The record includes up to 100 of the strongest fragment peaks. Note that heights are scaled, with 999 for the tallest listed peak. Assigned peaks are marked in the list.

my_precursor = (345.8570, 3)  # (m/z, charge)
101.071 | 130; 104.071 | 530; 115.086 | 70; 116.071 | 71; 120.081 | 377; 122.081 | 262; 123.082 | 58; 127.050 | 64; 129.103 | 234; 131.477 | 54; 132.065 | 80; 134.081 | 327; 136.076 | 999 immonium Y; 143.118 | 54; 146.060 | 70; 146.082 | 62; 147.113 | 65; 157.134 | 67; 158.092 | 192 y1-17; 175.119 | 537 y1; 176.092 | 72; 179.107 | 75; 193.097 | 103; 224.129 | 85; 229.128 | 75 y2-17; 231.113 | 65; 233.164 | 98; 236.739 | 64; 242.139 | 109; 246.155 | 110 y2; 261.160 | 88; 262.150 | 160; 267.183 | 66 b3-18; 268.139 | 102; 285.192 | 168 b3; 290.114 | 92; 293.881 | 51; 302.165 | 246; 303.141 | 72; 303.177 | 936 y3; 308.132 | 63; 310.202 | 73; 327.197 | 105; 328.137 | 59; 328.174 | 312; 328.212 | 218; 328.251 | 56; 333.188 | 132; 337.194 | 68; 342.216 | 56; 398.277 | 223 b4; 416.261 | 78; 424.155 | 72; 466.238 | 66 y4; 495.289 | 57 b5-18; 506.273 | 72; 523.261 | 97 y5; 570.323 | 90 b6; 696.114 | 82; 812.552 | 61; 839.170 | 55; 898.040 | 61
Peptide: KGVLDGYGAR [99%]
Modifications: none
Elemental formula: C45H74N14O14
Calculated mass: 1034.5509 Da
Explained intensity: 39%
Backbone bonds with an ion: 7 of 9
Observed mass: 1034.549 Da
Order not fixed by the main ion series: K1-V3

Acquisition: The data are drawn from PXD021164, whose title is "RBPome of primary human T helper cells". Sample: Homo sapiens. The sample: material: induced regulatory CD4+ T cells; treatment: UV crosslinking; extract: oligo-dT RNA interactome capture eluate, RNase treated. Enzyme used for proteolysis: trypsin. Acquisition details: instrument Q Exactive HF, fragmentation HCD.